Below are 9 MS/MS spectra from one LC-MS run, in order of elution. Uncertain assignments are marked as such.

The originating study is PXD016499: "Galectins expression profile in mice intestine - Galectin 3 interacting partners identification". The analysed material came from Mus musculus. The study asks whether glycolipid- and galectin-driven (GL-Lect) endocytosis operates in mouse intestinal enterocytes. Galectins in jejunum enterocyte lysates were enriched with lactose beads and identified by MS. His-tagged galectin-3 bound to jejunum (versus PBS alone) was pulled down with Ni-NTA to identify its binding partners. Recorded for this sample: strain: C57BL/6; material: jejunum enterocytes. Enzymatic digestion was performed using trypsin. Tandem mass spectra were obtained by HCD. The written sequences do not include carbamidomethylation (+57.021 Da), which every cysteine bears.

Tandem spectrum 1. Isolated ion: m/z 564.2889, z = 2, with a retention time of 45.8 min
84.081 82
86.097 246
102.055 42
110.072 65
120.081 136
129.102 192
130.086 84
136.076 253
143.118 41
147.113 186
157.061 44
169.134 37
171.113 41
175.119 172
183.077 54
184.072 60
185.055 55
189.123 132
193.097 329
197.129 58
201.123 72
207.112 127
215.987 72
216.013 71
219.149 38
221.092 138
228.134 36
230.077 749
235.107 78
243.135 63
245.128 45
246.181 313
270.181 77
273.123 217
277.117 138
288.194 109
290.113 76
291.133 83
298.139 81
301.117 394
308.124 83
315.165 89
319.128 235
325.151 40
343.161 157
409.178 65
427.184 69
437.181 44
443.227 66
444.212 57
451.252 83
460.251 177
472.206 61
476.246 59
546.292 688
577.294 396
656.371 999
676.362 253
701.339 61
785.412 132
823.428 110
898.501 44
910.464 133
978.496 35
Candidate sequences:
- NN[Deamidated]LEPVPSTR (confidence 0.60)
- N[Deamidated]NLEPVPSTR (confidence 0.40)
Positional isomers that this scan does not fully resolve.
Organism: Mus musculus
Marked peaks, taking the likeliest candidate: 175.119 = y1; 460.251 = y4; 656.371 = y6; 785.412 = y7; 898.501 = y8; 230.077 = b2; 343.161 = b3; 472.206 = b4; 443.227 = y4-NH3; 325.151 = b3-H2O; 315.165 = a3; 444.212 = a4; 86.097 = immonium L/I; 102.055 = immonium E

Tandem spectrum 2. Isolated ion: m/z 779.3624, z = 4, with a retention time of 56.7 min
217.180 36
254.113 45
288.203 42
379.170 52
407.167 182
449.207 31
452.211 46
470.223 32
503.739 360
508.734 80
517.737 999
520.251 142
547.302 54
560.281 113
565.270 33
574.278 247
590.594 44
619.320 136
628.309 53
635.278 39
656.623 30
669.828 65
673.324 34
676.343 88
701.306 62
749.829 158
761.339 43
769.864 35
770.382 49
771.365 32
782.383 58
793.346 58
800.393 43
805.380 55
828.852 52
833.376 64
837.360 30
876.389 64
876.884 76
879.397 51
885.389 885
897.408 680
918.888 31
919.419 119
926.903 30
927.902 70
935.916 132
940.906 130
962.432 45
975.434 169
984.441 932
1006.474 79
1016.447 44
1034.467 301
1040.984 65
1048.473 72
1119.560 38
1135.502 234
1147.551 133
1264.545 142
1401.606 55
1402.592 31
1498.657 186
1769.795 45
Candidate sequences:
- [Delta:H(2)C(2)]-EGGHIVYDHLPTPSSPHESENEECVRI (confidence 0.85)
PTMs: an acetaldehyde adduct on the N-terminus; Matched intensity: 83%; Organism: Mus musculus; Order not shown by the fragments: E1-H4, P13-S14, C24-V25, R26-I27
Marked peaks: 288.203 = y2; 547.302 = y4; 676.343 = y5; 805.380 = y6; 919.419 = y7; 1048.473 = y8; 1135.502 = y9; 1264.545 = y10; 1401.606 = y11; 701.306 = y11^2; 1498.657 = y12; 749.829 = y12^2; 793.346 = y13^2; 885.389 = y15^2; 590.594 = y15^3; 935.916 = y16^2; 984.441 = y17^2; 656.623 = y17^3; 1040.984 = y18^2; 407.167 = b4; 520.251 = b5; 619.320 = b6; 782.383 = b7; 897.408 = b8; 449.207 = b8^2; 1034.467 = b9; 517.737 = b9^2; 1147.551 = b10; 574.278 = b10^2; 673.324 = b12^2; 876.389 = y15-H2O^2; 876.884 = y15-NH3^2; 926.903 = y16-H2O^2; 975.434 = y17-H2O^2; 879.397 = b8-H2O; 1016.447 = b9-H2O; 508.734 = b9-H2O^2; 565.270 = b10-H2O^2; 379.170 = a4; 1006.474 = a9; 1119.560 = a10; 470.223 = internal PTPSS; 635.278 = internal PSSPHE

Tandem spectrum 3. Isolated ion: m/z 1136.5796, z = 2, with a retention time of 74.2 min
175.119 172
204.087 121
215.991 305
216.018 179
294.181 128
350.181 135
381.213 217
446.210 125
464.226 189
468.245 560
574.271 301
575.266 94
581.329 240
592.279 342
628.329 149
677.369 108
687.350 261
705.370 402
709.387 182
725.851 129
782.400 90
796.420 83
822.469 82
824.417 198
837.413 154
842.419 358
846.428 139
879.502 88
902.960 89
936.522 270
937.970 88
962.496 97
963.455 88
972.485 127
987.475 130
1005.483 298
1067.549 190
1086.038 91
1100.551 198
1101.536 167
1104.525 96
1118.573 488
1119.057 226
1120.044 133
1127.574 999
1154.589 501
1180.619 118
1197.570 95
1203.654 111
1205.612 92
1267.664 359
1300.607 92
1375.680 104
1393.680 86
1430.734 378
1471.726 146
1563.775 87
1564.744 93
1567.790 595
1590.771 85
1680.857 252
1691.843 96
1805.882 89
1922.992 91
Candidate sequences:
- [Acetyl]-LGHNQLHYLSMGGLQISSFK (confidence 0.80)
Marked peaks: 294.181 = y2; 381.213 = y3; 468.245 = y4; 581.329 = y5; 709.387 = y6; 822.469 = y7; 879.502 = y8; 936.522 = y9; 1067.549 = y10; 1154.589 = y11; 1267.664 = y12; 1430.734 = y13; 1567.790 = y14; 1680.857 = y15; 1922.992 = y17; 350.181 = b3; 464.226 = b4; 592.279 = b5; 705.370 = b6; 842.419 = b7; 1005.483 = b8; 1118.573 = b9; 1205.612 = b10; 1393.680 = b12; 725.851 = b13^2; 1563.775 = b14; 782.400 = b14^2; 1691.843 = b15; 846.428 = b15^2; 902.960 = b16^2; 446.210 = b4-H2O; 574.271 = b5-H2O; 575.266 = b5-NH3; 687.350 = b6-H2O; 824.417 = b7-H2O; 987.475 = b8-H2O; 1100.551 = b9-H2O; 1101.536 = b9-NH3; 1375.680 = b12-H2O; 837.413 = b15-H2O^2; 937.970 = b17-NH3^2; 677.369 = a6; 1127.574 = precursor-H2O^2

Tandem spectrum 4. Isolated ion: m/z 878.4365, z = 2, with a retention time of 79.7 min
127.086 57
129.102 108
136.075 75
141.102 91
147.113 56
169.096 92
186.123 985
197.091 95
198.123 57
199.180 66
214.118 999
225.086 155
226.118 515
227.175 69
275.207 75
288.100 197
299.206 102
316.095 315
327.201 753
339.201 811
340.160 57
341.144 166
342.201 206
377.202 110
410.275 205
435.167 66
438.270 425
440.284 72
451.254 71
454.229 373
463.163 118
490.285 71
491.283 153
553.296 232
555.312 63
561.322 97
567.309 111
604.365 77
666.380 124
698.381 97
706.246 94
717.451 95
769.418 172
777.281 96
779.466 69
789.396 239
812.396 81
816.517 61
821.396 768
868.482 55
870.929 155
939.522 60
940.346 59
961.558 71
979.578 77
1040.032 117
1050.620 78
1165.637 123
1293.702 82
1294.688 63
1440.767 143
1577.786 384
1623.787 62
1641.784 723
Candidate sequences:
- [Delta:H(2)C(2)]-CEFQDAYVLLSEKK (confidence 0.85)
PTMs: an acetaldehyde adduct on the N-terminus; Matched intensity: 18%; Organism: Mus musculus; Order not shown by the fragments: C1-E2, S11-E12
Marked peaks: 147.113 = y1; 275.207 = y2; 491.283 = y4; 604.365 = y5; 717.451 = y6; 816.517 = y7; 979.578 = y8; 1050.620 = y9; 1165.637 = y10; 1293.702 = y11; 1440.767 = y12; 316.095 = b2; 463.163 = b3; 706.246 = b5; 777.281 = b6; 940.346 = b7; 129.102 = y1-H2O; 961.558 = y8-H2O; 288.100 = a2; 435.167 = a3; 136.075 = immonium Y

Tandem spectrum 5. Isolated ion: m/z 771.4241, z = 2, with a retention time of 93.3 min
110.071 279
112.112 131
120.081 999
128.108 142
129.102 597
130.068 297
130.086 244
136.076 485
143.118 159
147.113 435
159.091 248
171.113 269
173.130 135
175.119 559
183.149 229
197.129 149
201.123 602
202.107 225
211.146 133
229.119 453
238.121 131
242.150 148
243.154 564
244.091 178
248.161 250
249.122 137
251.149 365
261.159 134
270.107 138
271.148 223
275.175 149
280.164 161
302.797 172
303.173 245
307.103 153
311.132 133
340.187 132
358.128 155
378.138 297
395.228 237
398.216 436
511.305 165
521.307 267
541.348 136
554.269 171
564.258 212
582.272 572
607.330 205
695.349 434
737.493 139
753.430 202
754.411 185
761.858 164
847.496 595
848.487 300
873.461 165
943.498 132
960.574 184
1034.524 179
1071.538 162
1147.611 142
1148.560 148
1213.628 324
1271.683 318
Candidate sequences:
- [Delta:H(2)C(2)]-IMSSHLPIELFTK (confidence 0.85)
PTMs: an acetaldehyde adduct on the N-terminus; Matched intensity: 40%; Organism: Mus musculus; Order not shown by the fragments: I1-M2, S3-H5, P7-E9
Marked peaks: 147.113 = y1; 248.161 = y2; 395.228 = y3; 847.496 = y7; 960.574 = y8; 1271.683 = y11; 271.148 = b2; 582.272 = b5; 695.349 = b6; 1034.524 = b9; 1147.611 = b10; 129.102 = y1-H2O; 130.086 = y1-NH3; 564.258 = b5-H2O; 112.112 = a1; 243.154 = a2; 340.187 = internal PIE; 110.071 = immonium H; 120.081 = immonium F

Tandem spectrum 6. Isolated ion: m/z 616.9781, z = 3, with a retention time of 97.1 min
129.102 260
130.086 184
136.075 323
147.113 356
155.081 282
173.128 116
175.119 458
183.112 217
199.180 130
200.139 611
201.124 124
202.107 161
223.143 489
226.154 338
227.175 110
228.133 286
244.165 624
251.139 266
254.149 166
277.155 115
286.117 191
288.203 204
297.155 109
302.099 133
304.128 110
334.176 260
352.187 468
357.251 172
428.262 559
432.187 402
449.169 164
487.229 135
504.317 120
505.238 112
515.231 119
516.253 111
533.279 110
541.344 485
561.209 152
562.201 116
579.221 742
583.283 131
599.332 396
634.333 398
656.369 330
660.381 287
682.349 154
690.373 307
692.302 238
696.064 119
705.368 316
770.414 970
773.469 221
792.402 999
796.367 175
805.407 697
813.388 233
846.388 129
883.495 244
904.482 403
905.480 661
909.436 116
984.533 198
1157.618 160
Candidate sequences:
- [Acetyl]-NFQM[Oxidation]IPGVVDGEFLPK (confidence 0.85)
PTMs: acetylation on the N-terminus and oxidation on M4; Matched intensity: 32%; Organism: Mus musculus; Order not shown by the fragments: N1-F2, P6-G7, D10-E12
Marked peaks: 147.113 = y1; 244.165 = y2; 357.251 = y3; 504.317 = y4; 805.407 = y7; 904.482 = y8; 1157.618 = y11; 304.128 = b2; 432.187 = b3; 579.221 = b4; 692.302 = b5; 846.388 = b7; 129.102 = y1-H2O; 130.086 = y1-NH3; 226.154 = y2-H2O; 286.117 = b2-H2O; 561.209 = b4-H2O; 562.201 = b4-NH3; 254.149 = internal PGV; 302.099 = internal DGE; 449.169 = internal DGEF

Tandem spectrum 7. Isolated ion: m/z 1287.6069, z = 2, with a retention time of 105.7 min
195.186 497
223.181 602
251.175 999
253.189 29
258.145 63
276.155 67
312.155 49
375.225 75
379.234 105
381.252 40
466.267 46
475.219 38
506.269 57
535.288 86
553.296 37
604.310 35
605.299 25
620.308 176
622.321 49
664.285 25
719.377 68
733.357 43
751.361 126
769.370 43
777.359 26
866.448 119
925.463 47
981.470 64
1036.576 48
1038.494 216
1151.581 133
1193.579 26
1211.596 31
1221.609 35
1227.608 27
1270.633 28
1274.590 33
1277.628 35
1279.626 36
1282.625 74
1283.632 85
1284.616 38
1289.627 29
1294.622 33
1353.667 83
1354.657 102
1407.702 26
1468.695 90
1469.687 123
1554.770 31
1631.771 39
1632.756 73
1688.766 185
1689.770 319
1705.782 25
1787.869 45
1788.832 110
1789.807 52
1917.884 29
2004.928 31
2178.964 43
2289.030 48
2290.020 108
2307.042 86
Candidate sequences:
- [Delta:H(2)C(2)]-ILQSSSEVGYDAM[Oxidation]LGDFVNMVEK (confidence 0.85)
PTMs: an acetaldehyde adduct on the N-terminus and oxidation on M13; Matched intensity: 18%; Organism: Mus musculus; Order not shown by the fragments: I1-L2, S4-M13, E22-K23
Marked peaks: 276.155 = y2; 375.225 = y3; 506.269 = y4; 620.308 = y5; 719.377 = y6; 866.448 = y7; 981.470 = y8; 1038.494 = y9; 1151.581 = y10; 253.189 = b2; 381.252 = b3; 258.145 = y2-H2O

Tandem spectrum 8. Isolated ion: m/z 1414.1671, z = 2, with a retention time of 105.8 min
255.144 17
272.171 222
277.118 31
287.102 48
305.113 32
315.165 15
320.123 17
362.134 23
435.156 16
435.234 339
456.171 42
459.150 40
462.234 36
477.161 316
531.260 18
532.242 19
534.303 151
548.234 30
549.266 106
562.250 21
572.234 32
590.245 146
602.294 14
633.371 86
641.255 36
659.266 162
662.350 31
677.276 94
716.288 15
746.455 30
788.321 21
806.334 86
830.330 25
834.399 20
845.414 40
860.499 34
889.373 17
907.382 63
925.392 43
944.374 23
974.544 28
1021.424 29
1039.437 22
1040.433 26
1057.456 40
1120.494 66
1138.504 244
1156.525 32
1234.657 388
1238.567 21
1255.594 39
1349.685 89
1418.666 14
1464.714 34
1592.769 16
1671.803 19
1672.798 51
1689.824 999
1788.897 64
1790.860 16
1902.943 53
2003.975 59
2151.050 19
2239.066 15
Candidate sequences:
- [Acetyl]-DFGDLSFTNVPQDDPYNNLVVYPR (confidence 0.85)
PTMs: acetylation on the N-terminus; Matched intensity: 89%; Organism: Mus musculus; Order not shown by the fragments: D1-F2, P15-Y16, P23-R24
Marked peaks: 272.171 = y2; 435.234 = y3; 534.303 = y4; 633.371 = y5; 746.455 = y6; 860.499 = y7; 974.544 = y8; 1234.657 = y10; 1349.685 = y11; 1464.714 = y12; 1592.769 = y13; 1689.824 = y14; 845.414 = y14^2; 1788.897 = y15; 1902.943 = y16; 2003.975 = y17; 2151.050 = y18; 305.113 = b2; 362.134 = b3; 477.161 = b4; 590.245 = b5; 677.276 = b6; 925.392 = b8; 1039.437 = b9; 1138.504 = b10; 255.144 = y2-NH3; 1671.803 = y14-H2O; 1672.798 = y14-NH3; 287.102 = b2-H2O; 459.150 = b4-H2O; 572.234 = b5-H2O; 659.266 = b6-H2O; 806.334 = b7-H2O; 907.382 = b8-H2O; 1021.424 = b9-H2O; 1120.494 = b10-H2O; 277.118 = a2; 562.250 = a5; 315.165 = internal TNV; 320.123 = internal FGD; 456.171 = internal PQDD; 462.234 = internal FTNV; 602.294 = internal PYNNL; 716.288 = internal PQDDPY; 1040.433 = b9 13C

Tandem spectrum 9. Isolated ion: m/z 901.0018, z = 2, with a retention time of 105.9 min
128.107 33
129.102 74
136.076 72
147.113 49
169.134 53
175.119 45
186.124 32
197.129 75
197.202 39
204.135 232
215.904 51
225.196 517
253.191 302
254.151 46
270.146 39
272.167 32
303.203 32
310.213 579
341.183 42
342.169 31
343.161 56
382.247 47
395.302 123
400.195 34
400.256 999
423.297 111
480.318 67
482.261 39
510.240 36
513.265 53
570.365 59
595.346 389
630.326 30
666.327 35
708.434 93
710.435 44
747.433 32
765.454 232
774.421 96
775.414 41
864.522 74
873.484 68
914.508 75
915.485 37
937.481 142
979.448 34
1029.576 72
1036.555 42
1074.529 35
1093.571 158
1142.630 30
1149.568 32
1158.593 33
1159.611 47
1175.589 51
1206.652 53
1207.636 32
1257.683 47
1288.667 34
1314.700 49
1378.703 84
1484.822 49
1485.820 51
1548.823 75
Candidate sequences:
- [Delta:H(2)C(2)]-ILGLGDLGVYGM[Oxidation]GIPVGK (confidence 0.90)
PTMs: an acetaldehyde adduct on the N-terminus and oxidation on M12; Matched intensity: 84%; Organism: Mus musculus; Order not shown by the fragments: I1-L2, G11-M12
Marked peaks: 147.113 = y1; 204.135 = y2; 303.203 = y3; 400.256 = y4; 570.365 = y6; 774.421 = y8; 937.481 = y9; 1036.555 = y10; 1093.571 = y11; 1206.652 = y12; 1378.703 = y14; 1548.823 = y16; 253.191 = b2; 310.213 = b3; 423.297 = b4; 480.318 = b5; 595.346 = b6; 708.434 = b7; 765.454 = b8; 864.522 = b9; 1288.667 = b13; 129.102 = y1-H2O; 186.124 = y2-H2O; 382.247 = y4-H2O; 873.484 = y9-CH4SO; 1029.576 = y11-CH4SO; 1257.683 = y13-CH4SO; 1314.700 = y14-CH4SO; 1484.822 = y16-CH4SO; 747.433 = b8-H2O; 225.196 = a2; 395.302 = a4; 169.134 = internal PV-CO; 197.129 = internal PV; 254.151 = internal PVG; 343.161 = internal GLGD; 136.076 = immonium Y; 1485.820 = y16-CH4SO 13C